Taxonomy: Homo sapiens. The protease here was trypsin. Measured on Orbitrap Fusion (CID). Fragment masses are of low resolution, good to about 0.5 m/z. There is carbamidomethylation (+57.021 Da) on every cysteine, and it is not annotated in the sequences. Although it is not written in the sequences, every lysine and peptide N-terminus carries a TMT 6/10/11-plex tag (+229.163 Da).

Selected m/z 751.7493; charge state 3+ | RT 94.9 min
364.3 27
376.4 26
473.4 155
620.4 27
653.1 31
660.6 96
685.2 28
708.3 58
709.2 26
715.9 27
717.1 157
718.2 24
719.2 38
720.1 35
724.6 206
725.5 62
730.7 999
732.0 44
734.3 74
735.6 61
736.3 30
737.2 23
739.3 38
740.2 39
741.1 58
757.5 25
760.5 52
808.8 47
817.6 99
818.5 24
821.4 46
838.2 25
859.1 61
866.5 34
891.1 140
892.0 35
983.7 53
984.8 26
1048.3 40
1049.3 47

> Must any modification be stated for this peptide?
Yes. To be listed: oxidation on M13.

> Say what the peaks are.
y1 376.4
y2 473.4
y3 620.4
b9++ 660.6
b10++ 717.1
y4 734.3
b11++ 760.5
b12++ 817.6
b13++ 891.1

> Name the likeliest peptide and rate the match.
IIRDEQYTALSNM(+15.99)PK (prob. 0.99)

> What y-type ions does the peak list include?
y1, y2, y3 and y4.

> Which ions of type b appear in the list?
b9, b10, b11, b12 and b13.